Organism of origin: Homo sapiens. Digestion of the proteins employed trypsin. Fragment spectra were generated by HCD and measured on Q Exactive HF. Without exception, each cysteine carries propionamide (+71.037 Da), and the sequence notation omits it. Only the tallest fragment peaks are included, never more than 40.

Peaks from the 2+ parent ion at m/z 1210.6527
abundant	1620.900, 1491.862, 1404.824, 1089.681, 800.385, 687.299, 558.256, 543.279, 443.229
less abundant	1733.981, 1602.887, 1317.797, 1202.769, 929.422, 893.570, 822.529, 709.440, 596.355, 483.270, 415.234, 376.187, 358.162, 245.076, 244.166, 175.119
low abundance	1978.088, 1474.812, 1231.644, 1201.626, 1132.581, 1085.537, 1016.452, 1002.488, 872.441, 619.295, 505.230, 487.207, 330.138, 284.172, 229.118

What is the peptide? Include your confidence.
(-17.03)-QAFLDELESSDLPVALLLAQHK, 0.90

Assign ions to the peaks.
y10 (1089.681); b6 (687.299); y14 (1491.862); b5 (558.256); y15 (1620.900); b4 (443.229); b7 (800.385); y13 (1404.824); y11 (1202.769); internal LDE (358.162); y4 (483.270); y12 (1317.797); y16 (1733.981); y6 (709.440); y5 (596.355); a4 (415.234); b8 (929.422); y8 (893.570); internal FLD (376.187); y7 (822.529); internal DE (245.076); y15-18 (1602.887); prec-18^2 (1201.626); b9 (1016.452); y2 (284.172); b3 (330.138); y18 (1978.088); internal FLDE (505.230); internal LD (229.118); internal DELE (487.207); y14-17 (1474.812)

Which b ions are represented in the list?
b3, b4, b5, b6, b7, b8 and b9.

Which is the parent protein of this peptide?
CDK-activating kinase assembly factor MAT1 (MNAT1, P51948), residues 181 to 202.

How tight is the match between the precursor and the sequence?
The deviation from the calculated m/z of 1210.6390 is +11.3 ppm.